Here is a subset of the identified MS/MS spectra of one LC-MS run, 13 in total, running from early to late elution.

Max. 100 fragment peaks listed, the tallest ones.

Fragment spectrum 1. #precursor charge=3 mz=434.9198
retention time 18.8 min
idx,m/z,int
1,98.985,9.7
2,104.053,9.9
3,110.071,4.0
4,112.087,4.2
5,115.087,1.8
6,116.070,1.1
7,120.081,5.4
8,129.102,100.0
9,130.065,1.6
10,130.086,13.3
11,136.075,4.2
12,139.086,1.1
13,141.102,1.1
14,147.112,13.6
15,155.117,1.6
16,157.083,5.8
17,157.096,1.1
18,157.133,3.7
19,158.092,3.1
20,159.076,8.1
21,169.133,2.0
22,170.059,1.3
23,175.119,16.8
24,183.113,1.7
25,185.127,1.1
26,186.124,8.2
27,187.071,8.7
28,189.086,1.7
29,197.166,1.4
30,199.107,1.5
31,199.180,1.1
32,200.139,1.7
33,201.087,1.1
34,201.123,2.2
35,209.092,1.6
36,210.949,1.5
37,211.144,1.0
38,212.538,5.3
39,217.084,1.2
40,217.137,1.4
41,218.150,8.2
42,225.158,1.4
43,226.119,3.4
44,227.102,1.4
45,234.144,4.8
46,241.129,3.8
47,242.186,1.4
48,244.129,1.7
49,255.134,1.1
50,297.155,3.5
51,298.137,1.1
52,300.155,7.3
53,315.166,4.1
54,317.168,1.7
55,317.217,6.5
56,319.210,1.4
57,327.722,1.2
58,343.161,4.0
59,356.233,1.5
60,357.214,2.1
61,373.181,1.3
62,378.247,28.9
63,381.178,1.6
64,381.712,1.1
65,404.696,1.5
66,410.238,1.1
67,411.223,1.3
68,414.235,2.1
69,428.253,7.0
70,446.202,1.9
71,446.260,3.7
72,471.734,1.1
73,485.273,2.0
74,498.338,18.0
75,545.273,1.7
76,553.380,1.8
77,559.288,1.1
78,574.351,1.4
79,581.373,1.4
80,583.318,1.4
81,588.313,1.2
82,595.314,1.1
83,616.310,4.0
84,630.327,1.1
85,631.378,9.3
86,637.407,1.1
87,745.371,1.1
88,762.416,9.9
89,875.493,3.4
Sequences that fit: {"LKDALMGKEVAK": "firm"}
Formula: C57H103N15O17S | Theoretical neutral mass: 1301.7377 Da
Fragment annotation: 147.112 -> y1, 218.150 -> y2, 317.217 -> y3, 446.260 -> y4, 574.351 -> y5, 631.378 -> y6, 762.416 -> y7, 381.712 -> y7++, 875.493 -> y8, 242.186 -> b2, 357.214 -> b3, 428.253 -> b4, 129.102 -> y1-H2O, 130.086 -> y1-NH3, 200.139 -> y2-H2O, 201.123 -> y2-NH3, 225.158 -> b2-NH3, 410.238 -> b4-H2O, 411.223 -> b4-NH3, 300.155 -> DAL internal, 315.166 -> KDA internal, 414.235 -> GKEV internal, 104.053 -> M immonium

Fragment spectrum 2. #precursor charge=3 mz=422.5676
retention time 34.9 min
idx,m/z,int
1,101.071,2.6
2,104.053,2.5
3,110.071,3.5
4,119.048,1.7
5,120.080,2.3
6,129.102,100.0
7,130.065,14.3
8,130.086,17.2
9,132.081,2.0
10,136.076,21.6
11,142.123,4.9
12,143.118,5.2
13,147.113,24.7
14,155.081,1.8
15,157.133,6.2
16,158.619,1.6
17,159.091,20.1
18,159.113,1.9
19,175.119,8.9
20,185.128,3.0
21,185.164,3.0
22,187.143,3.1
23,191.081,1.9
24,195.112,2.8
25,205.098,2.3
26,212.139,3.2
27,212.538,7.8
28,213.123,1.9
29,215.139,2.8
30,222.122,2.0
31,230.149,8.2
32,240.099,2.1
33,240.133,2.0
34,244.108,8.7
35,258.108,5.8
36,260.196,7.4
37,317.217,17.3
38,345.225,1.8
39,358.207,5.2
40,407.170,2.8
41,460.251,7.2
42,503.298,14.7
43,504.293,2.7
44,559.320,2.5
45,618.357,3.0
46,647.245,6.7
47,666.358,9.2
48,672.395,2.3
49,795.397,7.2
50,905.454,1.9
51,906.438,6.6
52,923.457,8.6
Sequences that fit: {"ITKQEYWGLK": "firm"}
Formula: C60H92N14O16 | Theoretical neutral mass: 1264.6816 Da
Fragment annotation: 147.113 -> y1, 260.196 -> y2, 317.217 -> y3, 159.113 -> y3++, 503.298 -> y4, 666.358 -> y5, 795.397 -> y6, 923.457 -> y7, 215.139 -> b2, 129.102 -> y1-H2O, 130.086 -> y1-NH3, 905.454 -> y7-H2O, 906.438 -> y7-NH3, 187.143 -> a2, 212.139 -> TK-H2O internal, 230.149 -> TK internal, 240.099 -> QE-H2O internal, 244.108 -> WG internal, 258.108 -> QE internal, 358.207 -> TKQ internal, 407.170 -> YWG internal, 101.071 -> Q immonium, 136.076 -> Y immonium, 159.091 -> W immonium

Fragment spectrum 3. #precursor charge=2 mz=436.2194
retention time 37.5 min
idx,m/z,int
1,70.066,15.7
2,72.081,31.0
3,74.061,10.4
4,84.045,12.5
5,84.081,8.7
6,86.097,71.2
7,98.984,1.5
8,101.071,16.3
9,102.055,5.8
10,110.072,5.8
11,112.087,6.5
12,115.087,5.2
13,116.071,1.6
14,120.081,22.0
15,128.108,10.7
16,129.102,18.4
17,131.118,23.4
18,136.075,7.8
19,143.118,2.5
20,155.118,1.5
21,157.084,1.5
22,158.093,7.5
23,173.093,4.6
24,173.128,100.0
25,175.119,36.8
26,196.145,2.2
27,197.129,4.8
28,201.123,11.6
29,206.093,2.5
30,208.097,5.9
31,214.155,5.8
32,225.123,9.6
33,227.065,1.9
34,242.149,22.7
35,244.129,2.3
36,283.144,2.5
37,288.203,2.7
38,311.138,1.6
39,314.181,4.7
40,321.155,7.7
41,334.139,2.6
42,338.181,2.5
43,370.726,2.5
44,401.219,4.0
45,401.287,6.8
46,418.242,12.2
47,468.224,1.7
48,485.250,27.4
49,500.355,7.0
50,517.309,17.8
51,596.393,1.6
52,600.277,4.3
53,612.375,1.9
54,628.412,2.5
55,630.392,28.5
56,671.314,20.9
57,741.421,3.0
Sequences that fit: {"TVADFYR": "firm"}
Formula: C40H58N10O12 | Theoretical neutral mass: 870.4236 Da
Fragment annotation: 175.119 -> y1, 338.181 -> y2, 485.250 -> y3, 600.277 -> y4, 671.314 -> y5, 201.123 -> b2, 158.093 -> y1-NH3, 321.155 -> y2-NH3, 468.224 -> y3-NH3, 74.061 -> a1, 173.128 -> a2, 283.144 -> FY-CO internal, 311.138 -> FY internal, 334.139 -> ADF internal, 72.081 -> V immonium, 112.087 -> R-NH3 immonium, 120.081 -> F immonium, 136.075 -> Y immonium

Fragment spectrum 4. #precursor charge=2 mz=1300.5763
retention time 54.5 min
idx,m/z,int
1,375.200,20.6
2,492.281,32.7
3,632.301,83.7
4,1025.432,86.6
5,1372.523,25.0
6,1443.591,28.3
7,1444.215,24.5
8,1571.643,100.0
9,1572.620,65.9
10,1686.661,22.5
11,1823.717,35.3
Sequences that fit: {"SYKIGEVHDGAATMDFMDQEAER": "good"}
Formula: C109H166N30O40S2 | Theoretical neutral mass: 2599.1319 Da
Fragment annotation: 375.200 -> y3, 632.301 -> y5, 1025.432 -> y8, 1443.591 -> y12, 1571.643 -> y14, 1686.661 -> y15, 1823.717 -> y16, 492.281 -> b4

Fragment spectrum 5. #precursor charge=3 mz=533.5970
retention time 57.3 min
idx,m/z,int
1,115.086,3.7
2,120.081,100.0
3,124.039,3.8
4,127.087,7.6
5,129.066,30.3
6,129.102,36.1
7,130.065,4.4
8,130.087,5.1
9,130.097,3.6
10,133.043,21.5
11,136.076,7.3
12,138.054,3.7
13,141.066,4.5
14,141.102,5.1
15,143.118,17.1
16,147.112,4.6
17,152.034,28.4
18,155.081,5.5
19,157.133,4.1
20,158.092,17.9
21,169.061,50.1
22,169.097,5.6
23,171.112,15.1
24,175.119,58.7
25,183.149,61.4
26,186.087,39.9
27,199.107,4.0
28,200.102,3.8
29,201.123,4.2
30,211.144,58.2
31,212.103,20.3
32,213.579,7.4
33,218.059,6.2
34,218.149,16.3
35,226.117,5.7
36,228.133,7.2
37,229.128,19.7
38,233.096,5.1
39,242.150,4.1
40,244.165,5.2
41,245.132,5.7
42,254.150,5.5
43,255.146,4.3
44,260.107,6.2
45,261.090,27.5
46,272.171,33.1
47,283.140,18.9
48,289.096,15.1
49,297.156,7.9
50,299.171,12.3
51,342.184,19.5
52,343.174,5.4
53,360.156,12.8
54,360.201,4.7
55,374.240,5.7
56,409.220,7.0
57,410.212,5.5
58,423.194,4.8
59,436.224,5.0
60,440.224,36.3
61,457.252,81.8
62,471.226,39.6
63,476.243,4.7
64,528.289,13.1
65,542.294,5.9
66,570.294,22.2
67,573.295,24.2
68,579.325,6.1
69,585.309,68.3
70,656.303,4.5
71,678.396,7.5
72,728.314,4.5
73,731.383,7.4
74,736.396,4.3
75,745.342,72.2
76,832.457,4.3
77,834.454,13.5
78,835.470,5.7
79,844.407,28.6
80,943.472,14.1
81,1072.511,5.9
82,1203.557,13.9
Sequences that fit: {"GQPLMEVVC[Carbamidomethyl]GAPNAR": "firm"}
Formula: C66H111N21O21S2 | Theoretical neutral mass: 1597.7705 Da
Fragment annotation: 175.119 -> y1, 360.201 -> y3, 457.252 -> y4, 229.128 -> y4++, 528.289 -> y5, 585.309 -> y6, 745.342 -> y7, 844.407 -> y8, 943.472 -> y9, 1072.511 -> y10, 1203.557 -> y11, 186.087 -> b2, 283.140 -> b3, 656.303 -> b6, 343.174 -> y3-NH3, 440.224 -> y4-NH3, 728.314 -> y7-NH3, 169.061 -> b2-NH3, 158.092 -> a2, 255.146 -> a3, 226.117 -> GAP internal, 289.096 -> C[Carbamidomethyl]GA internal, 342.184 -> PLM internal, 360.156 -> MEV internal, 471.226 -> PLME internal, 570.294 -> PLMEV internal, 133.043 -> C(cam) immonium

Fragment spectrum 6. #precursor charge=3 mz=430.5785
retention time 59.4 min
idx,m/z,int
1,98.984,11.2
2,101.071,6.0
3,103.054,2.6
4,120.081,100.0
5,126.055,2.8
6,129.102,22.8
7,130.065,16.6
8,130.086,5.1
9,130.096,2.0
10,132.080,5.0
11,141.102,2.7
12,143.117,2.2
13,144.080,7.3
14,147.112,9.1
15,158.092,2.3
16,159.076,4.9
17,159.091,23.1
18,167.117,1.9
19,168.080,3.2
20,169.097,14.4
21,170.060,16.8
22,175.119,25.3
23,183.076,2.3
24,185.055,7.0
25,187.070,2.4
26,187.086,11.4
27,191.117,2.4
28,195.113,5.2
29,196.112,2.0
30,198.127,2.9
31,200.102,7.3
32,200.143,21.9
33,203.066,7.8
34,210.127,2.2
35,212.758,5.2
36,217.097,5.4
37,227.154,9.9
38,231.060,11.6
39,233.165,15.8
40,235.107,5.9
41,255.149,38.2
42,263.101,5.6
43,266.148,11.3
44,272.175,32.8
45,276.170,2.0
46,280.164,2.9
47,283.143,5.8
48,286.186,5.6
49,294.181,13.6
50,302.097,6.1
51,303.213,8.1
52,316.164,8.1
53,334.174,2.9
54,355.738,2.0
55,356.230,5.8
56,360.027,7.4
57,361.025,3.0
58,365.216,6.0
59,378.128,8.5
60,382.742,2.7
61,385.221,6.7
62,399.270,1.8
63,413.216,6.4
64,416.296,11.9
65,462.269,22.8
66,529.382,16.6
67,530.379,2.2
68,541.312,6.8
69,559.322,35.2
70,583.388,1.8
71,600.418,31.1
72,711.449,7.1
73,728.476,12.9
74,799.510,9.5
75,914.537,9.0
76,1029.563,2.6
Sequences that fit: {"LFDDAQALLKR": "firm"}
Formula: C58H96N16O17 | Theoretical neutral mass: 1288.7139 Da
Fragment annotation: 175.119 -> y1, 303.213 -> y2, 416.296 -> y3, 529.382 -> y4, 600.418 -> y5, 728.476 -> y6, 799.510 -> y7, 914.537 -> y8, 1029.563 -> y9, 158.092 -> y1-NH3, 286.186 -> y2-NH3, 399.270 -> y3-NH3, 583.388 -> y5-NH3, 711.449 -> y6-NH3, 356.230 -> y6-NH3++, 233.165 -> a2, 302.097 -> DDA internal, 378.128 -> FDD internal, 101.071 -> Q immonium, 120.081 -> F immonium

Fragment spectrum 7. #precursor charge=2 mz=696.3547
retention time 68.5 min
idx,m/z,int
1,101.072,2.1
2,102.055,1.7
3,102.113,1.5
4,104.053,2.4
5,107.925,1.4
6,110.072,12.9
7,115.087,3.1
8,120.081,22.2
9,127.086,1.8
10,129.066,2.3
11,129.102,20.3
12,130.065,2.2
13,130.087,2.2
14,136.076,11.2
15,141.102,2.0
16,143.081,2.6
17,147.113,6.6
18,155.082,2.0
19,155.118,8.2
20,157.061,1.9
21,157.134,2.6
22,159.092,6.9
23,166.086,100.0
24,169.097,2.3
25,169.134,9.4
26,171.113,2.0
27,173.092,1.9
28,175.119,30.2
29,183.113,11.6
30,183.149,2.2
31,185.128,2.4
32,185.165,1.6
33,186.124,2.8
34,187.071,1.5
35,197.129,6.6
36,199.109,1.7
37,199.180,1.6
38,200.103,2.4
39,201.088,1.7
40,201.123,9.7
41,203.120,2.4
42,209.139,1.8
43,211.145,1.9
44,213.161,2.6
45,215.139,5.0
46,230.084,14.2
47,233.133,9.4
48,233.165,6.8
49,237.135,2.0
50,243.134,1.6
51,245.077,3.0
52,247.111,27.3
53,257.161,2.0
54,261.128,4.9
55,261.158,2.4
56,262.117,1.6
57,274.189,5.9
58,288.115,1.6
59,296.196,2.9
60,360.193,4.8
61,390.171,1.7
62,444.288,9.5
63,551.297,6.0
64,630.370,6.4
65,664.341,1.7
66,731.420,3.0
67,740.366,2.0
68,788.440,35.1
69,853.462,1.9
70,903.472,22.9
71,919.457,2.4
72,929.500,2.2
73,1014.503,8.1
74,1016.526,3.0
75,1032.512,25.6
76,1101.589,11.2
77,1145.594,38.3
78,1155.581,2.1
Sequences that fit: {"VM[Oxidation]LEDGTWGLVR": "firm"}
Formula: C61H98N16O19S | Theoretical neutral mass: 1390.6915 Da
Fragment annotation: 175.119 -> y1, 274.189 -> y2, 444.288 -> y4, 630.370 -> y5, 731.420 -> y6, 788.440 -> y7, 903.472 -> y8, 1032.512 -> y9, 1145.594 -> y10, 247.111 -> b2, 360.193 -> b3, 257.161 -> y2-NH3, 1014.503 -> y9-H2O, 183.113 -> b2-CH4SO, 296.196 -> b3-CH4SO, 390.171 -> M[Oxidation]LE internal, 102.055 -> E immonium, 104.053 -> M immonium, 159.092 -> W immonium

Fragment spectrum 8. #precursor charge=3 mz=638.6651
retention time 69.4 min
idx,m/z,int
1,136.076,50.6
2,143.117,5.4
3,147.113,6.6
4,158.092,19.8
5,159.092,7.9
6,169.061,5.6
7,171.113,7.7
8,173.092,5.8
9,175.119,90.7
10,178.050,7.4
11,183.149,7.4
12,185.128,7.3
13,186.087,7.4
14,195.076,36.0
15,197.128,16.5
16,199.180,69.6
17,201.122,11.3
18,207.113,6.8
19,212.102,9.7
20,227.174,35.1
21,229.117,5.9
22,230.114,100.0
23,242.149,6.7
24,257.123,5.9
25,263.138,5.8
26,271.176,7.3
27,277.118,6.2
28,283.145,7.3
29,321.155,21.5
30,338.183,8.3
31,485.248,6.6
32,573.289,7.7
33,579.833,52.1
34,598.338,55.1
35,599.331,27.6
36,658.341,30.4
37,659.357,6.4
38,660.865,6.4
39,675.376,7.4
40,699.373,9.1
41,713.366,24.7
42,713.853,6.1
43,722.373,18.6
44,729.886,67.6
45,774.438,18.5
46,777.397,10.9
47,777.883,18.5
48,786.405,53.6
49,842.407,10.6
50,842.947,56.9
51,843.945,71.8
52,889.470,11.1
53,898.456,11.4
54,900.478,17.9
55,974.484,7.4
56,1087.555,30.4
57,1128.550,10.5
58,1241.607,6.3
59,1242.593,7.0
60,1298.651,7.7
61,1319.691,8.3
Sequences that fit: {"TQIQQGLFREDLFYR": "firm"}
Formula: C87H132N24O25 | Theoretical neutral mass: 1912.9795 Da
Fragment annotation: 175.119 -> y1, 338.183 -> y2, 485.248 -> y3, 598.338 -> y4, 713.366 -> y5, 842.407 -> y6, 573.289 -> y8++, 658.341 -> y10++, 722.373 -> y11++, 786.405 -> y12++, 842.947 -> y13++, 230.114 -> b2, 158.092 -> y1-NH3, 321.155 -> y2-NH3, 1128.550 -> y8-NH3, 713.853 -> y11-NH3++, 777.397 -> y12-H2O++, 777.883 -> y12-NH3++, 898.456 -> y14-NH3++, 212.102 -> b2-H2O, 1298.651 -> b11-H2O, 143.117 -> GL-CO internal, 171.113 -> GL internal, 186.087 -> QG internal, 201.122 -> DL-CO internal, 229.117 -> DL internal, 242.149 -> QI internal, 257.123 -> QQ internal, 136.076 -> Y immonium

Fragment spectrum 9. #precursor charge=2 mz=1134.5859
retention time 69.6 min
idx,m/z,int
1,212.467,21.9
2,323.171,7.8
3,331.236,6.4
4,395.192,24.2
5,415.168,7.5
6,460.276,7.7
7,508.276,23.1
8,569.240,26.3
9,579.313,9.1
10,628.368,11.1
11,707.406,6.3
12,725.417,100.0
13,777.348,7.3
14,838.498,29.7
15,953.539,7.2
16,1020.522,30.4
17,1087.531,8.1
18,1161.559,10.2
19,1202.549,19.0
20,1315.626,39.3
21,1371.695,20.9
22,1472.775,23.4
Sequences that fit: {"IDPGPAMDKNLYDLPPAELAK": "good"}
Formula: C102H162N24O32S | Theoretical neutral mass: 2267.1508 Da
Fragment annotation: 331.236 -> y3, 460.276 -> y4, 628.368 -> y6, 725.417 -> y7, 838.498 -> y8, 953.539 -> y9, 1020.522 -> y19++, 1315.626 -> b12, 707.406 -> y7-H2O, 323.171 -> PGPA internal, 395.192 -> PPAE internal, 508.276 -> PPAEL internal, 569.240 -> PGPAMD internal, 579.313 -> PPAELA internal

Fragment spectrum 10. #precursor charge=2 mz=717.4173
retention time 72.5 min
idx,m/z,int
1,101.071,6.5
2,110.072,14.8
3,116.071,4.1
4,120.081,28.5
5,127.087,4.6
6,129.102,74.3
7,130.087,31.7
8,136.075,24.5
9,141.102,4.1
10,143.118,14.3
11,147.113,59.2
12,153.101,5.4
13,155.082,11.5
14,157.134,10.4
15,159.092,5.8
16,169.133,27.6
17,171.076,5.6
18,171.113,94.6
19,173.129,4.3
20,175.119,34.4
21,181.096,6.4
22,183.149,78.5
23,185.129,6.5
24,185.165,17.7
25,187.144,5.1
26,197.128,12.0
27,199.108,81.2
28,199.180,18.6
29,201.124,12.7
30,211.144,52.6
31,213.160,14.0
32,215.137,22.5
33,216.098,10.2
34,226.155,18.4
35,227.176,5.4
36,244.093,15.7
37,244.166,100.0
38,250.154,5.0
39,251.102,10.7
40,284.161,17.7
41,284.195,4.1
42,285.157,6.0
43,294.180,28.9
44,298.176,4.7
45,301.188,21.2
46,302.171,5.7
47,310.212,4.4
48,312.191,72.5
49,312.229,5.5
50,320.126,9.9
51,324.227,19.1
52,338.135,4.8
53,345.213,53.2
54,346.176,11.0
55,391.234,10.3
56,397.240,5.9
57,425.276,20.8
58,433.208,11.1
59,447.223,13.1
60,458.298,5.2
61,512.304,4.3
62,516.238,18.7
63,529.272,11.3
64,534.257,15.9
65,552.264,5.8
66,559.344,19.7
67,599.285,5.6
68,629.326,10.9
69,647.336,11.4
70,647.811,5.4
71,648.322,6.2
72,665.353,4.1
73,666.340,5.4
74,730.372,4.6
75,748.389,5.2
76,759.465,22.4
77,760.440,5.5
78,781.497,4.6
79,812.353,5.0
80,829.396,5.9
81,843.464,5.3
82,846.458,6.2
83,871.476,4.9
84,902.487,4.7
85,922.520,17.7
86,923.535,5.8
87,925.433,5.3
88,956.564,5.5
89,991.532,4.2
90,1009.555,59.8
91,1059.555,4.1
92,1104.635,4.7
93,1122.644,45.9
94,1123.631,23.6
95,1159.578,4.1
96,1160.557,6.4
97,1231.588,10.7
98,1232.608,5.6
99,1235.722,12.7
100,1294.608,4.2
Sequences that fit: {"TPILSYSLTITPK": "firm"}
Formula: C67H112N14O20 | Theoretical neutral mass: 1432.8177 Da
Fragment annotation: 147.113 -> y1, 244.166 -> y2, 345.213 -> y3, 458.298 -> y4, 559.344 -> y5, 759.465 -> y7, 922.520 -> y8, 1009.555 -> y9, 1122.644 -> y10, 1235.722 -> y11, 199.108 -> b2, 312.191 -> b3, 425.276 -> b4, 512.304 -> b5, 129.102 -> y1-H2O, 130.087 -> y1-NH3, 226.155 -> y2-H2O, 1104.635 -> y10-H2O, 181.096 -> b2-H2O, 294.180 -> b3-H2O, 171.113 -> a2, 284.195 -> a3, 173.129 -> LS-CO internal, 183.149 -> PI-CO internal, 187.144 -> LT-CO internal, 197.128 -> LT-H2O internal, 199.180 -> IL-CO internal, 201.124 -> LS internal, 211.144 -> PI internal, 215.137 -> LT internal, 227.176 -> IL internal, 251.102 -> SY internal, 284.161 -> SLT-H2O internal, 302.171 -> SLT internal, 320.126 -> SYS-H2O internal, 324.227 -> PIL internal, 338.135 -> SYS internal, 136.075 -> Y immonium

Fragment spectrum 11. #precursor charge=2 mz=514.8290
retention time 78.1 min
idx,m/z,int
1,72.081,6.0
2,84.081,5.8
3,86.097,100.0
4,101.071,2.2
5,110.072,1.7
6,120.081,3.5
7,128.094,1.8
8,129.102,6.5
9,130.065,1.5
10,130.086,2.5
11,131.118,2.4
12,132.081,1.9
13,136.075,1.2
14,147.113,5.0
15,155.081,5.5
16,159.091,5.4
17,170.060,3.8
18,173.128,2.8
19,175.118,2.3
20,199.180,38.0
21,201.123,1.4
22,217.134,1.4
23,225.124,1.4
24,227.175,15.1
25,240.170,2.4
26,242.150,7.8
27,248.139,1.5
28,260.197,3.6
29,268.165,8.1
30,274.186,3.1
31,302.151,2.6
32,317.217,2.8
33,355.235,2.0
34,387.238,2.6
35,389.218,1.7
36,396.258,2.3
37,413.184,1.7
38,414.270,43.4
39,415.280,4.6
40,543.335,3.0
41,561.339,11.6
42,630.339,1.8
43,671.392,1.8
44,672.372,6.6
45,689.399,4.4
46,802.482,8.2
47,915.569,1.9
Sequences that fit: {"ILIQFPGLK": "firm"}
Formula: C51H85N11O11 | Theoretical neutral mass: 1027.6430 Da
Fragment annotation: 147.113 -> y1, 260.197 -> y2, 317.217 -> y3, 414.270 -> y4, 561.339 -> y5, 689.399 -> y6, 802.482 -> y7, 915.569 -> y8, 227.175 -> b2, 129.102 -> y1-H2O, 130.086 -> y1-NH3, 396.258 -> y4-H2O, 672.372 -> y6-NH3, 199.180 -> a2, 155.081 -> PG internal, 242.150 -> IQ internal, 268.165 -> PGL internal, 302.151 -> FPG internal, 355.235 -> LIQ internal, 389.218 -> IQF internal, 84.081 -> K-NH3 immonium, 86.097 -> L/I immonium, 101.071 -> Q immonium, 120.081 -> F immonium

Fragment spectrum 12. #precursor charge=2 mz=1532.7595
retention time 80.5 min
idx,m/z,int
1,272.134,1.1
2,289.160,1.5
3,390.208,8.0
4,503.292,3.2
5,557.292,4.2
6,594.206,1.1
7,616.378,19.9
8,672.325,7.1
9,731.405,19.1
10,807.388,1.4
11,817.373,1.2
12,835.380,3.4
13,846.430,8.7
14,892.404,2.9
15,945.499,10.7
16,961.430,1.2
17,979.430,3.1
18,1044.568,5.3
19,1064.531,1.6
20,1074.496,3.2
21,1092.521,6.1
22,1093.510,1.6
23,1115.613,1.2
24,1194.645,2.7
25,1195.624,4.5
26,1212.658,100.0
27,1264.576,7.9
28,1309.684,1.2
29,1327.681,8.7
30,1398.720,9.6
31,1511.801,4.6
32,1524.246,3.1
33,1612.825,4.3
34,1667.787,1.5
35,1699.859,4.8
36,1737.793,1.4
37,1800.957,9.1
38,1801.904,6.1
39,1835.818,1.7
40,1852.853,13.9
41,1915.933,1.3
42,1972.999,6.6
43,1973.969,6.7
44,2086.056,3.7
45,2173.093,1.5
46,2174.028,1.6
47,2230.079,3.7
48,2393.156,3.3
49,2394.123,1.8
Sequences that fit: {"KIAEDDFGSLGDTSTLSDPAVVDDLITNR": "good"}
Formula: C130H210N34O51 | Theoretical neutral mass: 3063.4884 Da
Fragment annotation: 289.160 -> y2, 390.208 -> y3, 503.292 -> y4, 616.378 -> y5, 731.405 -> y6, 846.430 -> y7, 945.499 -> y8, 1044.568 -> y9, 1115.613 -> y10, 1212.658 -> y11, 1327.681 -> y12, 2393.156 -> y23, 557.292 -> b5, 672.325 -> b6, 1852.853 -> b18, 272.134 -> y2-NH3, 1194.645 -> y11-H2O, 1195.624 -> y11-NH3, 1309.684 -> y12-H2O, 817.373 -> b16-NH3++, 1835.818 -> b18-NH3, 1524.246 -> p-NH3++

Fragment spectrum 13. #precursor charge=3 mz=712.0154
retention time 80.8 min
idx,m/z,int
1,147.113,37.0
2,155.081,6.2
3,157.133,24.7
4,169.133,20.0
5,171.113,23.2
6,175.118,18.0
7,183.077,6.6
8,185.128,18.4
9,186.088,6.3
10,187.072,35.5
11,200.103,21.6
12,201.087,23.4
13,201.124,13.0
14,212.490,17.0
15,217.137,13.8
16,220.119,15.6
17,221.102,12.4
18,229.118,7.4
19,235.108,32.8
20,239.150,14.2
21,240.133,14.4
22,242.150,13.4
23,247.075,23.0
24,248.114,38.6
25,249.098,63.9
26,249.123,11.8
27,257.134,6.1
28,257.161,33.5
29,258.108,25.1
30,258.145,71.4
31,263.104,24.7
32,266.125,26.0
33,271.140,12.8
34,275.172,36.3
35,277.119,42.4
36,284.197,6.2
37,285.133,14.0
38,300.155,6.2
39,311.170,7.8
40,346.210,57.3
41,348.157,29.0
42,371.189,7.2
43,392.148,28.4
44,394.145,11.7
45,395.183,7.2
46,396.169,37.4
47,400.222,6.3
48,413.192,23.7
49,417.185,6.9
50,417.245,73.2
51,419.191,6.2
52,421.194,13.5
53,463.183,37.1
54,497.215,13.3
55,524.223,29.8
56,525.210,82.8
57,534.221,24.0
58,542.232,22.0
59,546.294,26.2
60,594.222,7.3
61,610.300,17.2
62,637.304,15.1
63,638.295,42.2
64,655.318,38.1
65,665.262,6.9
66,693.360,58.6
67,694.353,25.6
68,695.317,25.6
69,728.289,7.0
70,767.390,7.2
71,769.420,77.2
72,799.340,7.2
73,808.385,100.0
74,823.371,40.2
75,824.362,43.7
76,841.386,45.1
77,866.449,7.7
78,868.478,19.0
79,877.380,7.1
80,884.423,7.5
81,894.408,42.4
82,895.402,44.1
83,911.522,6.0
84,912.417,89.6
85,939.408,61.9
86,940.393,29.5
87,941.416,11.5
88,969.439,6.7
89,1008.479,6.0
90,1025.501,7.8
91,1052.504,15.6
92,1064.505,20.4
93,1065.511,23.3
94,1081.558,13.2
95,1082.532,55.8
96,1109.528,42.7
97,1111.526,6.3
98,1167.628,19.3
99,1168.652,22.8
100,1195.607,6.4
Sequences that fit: {"QHFEIGEALGLMDFEAAQK": "firm"}
Formula: C95H144N24O30S | Theoretical neutral mass: 2133.0201 Da
Fragment annotation: 147.113 -> y1, 275.172 -> y2, 346.210 -> y3, 417.245 -> y4, 546.294 -> y5, 693.360 -> y6, 808.385 -> y7, 939.408 -> y8, 1052.504 -> y9, 1109.528 -> y10, 266.125 -> b2, 413.192 -> b3, 542.232 -> b4, 655.318 -> b5, 841.386 -> b7, 421.194 -> b7++, 912.417 -> b8, 1025.501 -> b9, 1082.532 -> b10, 1195.607 -> b11, 257.161 -> y2-H2O, 258.145 -> y2-NH3, 400.222 -> y4-NH3, 248.114 -> b2-H2O, 249.098 -> b2-NH3, 395.183 -> b3-H2O, 396.169 -> b3-NH3, 524.223 -> b4-H2O, 525.210 -> b4-NH3, 263.104 -> b4-NH3++, 637.304 -> b5-H2O, 638.295 -> b5-NH3, 695.317 -> b6-NH3, 348.157 -> b6-NH3++, 823.371 -> b7-H2O, 824.362 -> b7-NH3, 894.408 -> b8-H2O, 895.402 -> b8-NH3, 1008.479 -> b9-NH3, 1064.505 -> b10-H2O, 1065.511 -> b10-NH3, 884.423 -> a8, 157.133 -> AL-CO internal, 171.113 -> IG internal, 183.077 -> EA-H2O internal, 185.128 -> AL internal, 187.072 -> GE internal, 200.103 -> AQ internal, 201.087 -> EA internal, 242.150 -> ALG internal, 247.075 -> MD internal, 249.123 -> FE-CO internal, 258.108 -> GEA internal, 271.140 -> AAQ internal, 277.119 -> FE internal, 284.197 -> LGL internal, 285.133 -> HF internal, 300.155 -> EIG internal, 371.189 -> IGEA internal, 394.145 -> MDF internal, 419.191 -> FEAA internal, 463.183 -> DFEA internal

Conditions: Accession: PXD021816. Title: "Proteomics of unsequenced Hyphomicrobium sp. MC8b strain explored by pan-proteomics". Sample source (organism): Hyphomicrobium sp. MC8b. Cell pellets lysed in LDS buffer with bead beating; short SDS-PAGE, single gel band in-gel trypsin digestion; nanoLC C18 90-min gradient on Q Exactive HF, Top20 data-dependent HCD, label-free quantification. Sample details: strain: MC8b; material: cells; medium: mineral minimal medium; time: exponential phase; genome: PRJEB40967. The digesting enzyme was trypsin. Instrument of acquisition: Q Exactive HF.